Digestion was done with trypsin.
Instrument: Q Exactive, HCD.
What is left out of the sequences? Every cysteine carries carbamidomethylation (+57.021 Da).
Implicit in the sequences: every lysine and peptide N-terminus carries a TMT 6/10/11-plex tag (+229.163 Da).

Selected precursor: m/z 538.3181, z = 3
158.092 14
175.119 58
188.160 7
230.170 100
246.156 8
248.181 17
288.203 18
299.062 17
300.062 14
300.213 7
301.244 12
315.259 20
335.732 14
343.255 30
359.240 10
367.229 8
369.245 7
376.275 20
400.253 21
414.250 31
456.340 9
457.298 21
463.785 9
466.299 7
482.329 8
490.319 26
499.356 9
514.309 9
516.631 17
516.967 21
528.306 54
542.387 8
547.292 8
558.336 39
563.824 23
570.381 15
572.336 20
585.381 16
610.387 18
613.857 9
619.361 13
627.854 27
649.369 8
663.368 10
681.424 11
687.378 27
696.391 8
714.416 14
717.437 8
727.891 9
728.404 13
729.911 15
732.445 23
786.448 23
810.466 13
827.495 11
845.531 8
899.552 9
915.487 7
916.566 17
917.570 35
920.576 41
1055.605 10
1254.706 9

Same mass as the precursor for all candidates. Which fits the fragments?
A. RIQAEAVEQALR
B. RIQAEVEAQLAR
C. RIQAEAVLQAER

B

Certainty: 0.99
Annotated peaks: {"158.092": "y1-17", "175.119": "y1", "230.170": "intact tag", "246.156": "y2", "359.240": "y3", "414.250": "b5^2", "463.785": "b6^2", "482.329": "b2-17", "499.356": "b2", "528.306": "b7^2", "558.336": "y5", "563.824": "b8^2", "610.387": "b3-17", "627.854": "b9^2", "681.424": "b4-17", "687.378": "y6", "786.448": "y7", "810.466": "b5-17", "827.495": "b5", "915.487": "y8", "1055.605": "b7", "1254.706": "b9"}